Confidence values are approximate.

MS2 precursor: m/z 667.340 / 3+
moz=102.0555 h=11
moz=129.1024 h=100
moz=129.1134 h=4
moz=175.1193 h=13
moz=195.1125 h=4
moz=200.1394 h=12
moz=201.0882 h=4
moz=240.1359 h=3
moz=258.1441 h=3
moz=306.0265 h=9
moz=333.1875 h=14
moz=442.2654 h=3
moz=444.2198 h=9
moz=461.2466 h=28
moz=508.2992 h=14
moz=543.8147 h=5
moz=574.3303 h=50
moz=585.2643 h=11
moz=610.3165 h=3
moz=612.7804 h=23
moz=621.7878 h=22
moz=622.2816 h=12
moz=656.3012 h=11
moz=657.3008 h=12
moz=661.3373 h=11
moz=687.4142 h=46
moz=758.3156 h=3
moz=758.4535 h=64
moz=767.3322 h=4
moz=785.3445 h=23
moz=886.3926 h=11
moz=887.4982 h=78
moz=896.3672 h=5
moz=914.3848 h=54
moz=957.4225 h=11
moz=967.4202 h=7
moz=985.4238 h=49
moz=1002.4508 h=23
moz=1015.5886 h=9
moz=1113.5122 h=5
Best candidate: [Acetyl]-ERQEAEEAKEALLQASR [fair, 75%]
Precursor neutral mass: 1998.998 Da
Marked peaks: 102.0555 is immonium E, 129.1134 is immonium R, 175.1193 is y1, 200.1394 is int AK, 201.0882 is int EA, 240.1359 is int KE-H2O, 258.1441 is int KE, 333.1875 is y3, 442.2654 is int KEAL, 444.2198 is y4-NH3, 461.2466 is y4, 508.2992 is y9 2+, 543.8147 is y10 2+, 574.3303 is y5, 585.2643 is b4, 612.7804 is b10-H2O 2+, 621.7878 is b10 2+, 656.3012 is b5, 657.3008 is b11 2+, 661.3373 is precursor-H2O 3+, 687.4142 is y6, 758.4535 is y7, 767.3322 is b6-H2O, 785.3445 is b6, 886.3926 is a7, 887.4982 is y8, 896.3672 is b7-H2O, 914.3848 is b7, 957.4225 is a8, 967.4202 is b8-H2O, 985.4238 is b8, 1015.5886 is y9, 1113.5122 is b9

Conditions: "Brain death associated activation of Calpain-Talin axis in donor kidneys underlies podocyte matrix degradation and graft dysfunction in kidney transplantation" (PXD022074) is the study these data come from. The analysed material came from Homo sapiens. Peptides were produced with trypsin as the protease. Instrument of acquisition: Q Exactive HF.